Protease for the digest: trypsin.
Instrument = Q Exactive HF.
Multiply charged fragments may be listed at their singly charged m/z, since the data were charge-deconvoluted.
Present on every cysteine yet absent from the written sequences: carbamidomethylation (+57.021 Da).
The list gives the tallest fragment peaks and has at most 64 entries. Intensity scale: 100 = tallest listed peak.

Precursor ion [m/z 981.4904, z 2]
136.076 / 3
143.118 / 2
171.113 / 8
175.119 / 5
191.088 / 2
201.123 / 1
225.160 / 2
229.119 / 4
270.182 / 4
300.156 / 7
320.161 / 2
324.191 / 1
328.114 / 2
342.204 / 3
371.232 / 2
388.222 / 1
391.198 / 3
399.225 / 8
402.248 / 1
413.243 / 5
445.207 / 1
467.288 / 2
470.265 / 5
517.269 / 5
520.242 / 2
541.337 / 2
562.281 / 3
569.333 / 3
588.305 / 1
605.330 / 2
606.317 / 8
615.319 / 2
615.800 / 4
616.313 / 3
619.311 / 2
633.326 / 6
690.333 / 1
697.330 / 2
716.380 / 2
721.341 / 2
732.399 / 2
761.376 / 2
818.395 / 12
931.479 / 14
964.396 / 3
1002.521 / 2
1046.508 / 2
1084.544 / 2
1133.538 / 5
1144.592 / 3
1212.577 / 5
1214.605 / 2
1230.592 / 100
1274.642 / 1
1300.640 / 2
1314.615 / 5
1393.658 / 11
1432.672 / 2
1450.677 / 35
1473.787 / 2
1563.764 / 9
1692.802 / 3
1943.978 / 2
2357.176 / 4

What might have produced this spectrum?
VAVELGYPSDIGAQCGAVR [99%]

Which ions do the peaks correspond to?
1230.59 [y12]; 1450.68 [y14]; 931.48 [y9]; 818.40 [y8]; 1393.66 [y13]; 1563.76 [y15]; 171.11 [b2]; 399.23 [b4]; 300.16 [internal AVE]; 175.12 [y1]; 413.24 [internal AVEL]; 1212.58 [y12-H2O]; 1133.54 [y11]; 615.80 [y12^2+]; 270.18 [b3]; 229.12 [internal VE]; 1692.80 [y16]; 342.20 [internal VEL]; 136.08 [imm Y]; 562.28 [y5]; 1144.59 [b11]; 569.33 [b6]; 761.38 [y7]; 143.12 [a2]; 1046.51 [y10]; 732.40 [b7]; 541.34 [a6]; 697.33 [y13^2+]; 371.23 [a4]; 1432.67 [y14-H2O]; 690.33 [y6]; 402.25 [y4]; 324.19 [internal VEL-H2O]; 201.12 [internal VE-CO]